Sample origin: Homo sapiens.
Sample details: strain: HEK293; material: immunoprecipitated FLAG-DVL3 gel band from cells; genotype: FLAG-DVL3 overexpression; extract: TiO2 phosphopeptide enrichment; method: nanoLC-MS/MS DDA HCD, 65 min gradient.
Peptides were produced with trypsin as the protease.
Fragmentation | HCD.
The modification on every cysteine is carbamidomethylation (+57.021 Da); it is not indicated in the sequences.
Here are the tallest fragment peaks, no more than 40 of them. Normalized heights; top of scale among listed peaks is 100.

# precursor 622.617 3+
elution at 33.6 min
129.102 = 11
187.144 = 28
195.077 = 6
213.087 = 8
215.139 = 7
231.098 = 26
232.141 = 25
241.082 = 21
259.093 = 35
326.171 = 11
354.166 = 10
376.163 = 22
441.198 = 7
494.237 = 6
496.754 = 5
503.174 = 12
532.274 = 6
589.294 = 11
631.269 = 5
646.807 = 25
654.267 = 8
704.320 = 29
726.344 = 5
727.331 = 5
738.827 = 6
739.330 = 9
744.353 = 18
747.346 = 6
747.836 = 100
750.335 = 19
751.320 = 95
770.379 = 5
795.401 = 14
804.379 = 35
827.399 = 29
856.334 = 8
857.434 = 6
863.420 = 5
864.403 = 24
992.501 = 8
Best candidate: EEISDDNAKLPCFN(deam)GR
Probability correct: 0.98
Mods: deamidation on N14
Formula: C77H120N22O30S
Protein: Segment polarity protein dishevelled homolog DVL-3 (DVL3, Q92997)
Residues: 58-73
Precursor neutral mass: 1864.829 Da
Order not shown by the fragments: F13-N14, G15-R16
Matched peaks: 747.836 [y13++], 751.320 [y6], 804.379 [y14++], 259.093 [b2], 704.320 [y12++], 231.098 [a2], 232.141 [y2], 646.807 [y11++], 864.403 [y7], 376.163 [y6++], 241.082 [b2-H2O], 589.294 [y10++], 354.166 [b3-H2O], 739.330 [y13-NH3++], 654.267 [y5], 992.501 [y8], 856.334 [b8-H2O], 441.198 [b4-H2O], 494.237 [y4], 738.827 [y13-H2O++], 532.274 [y9++], 496.754 [y8++]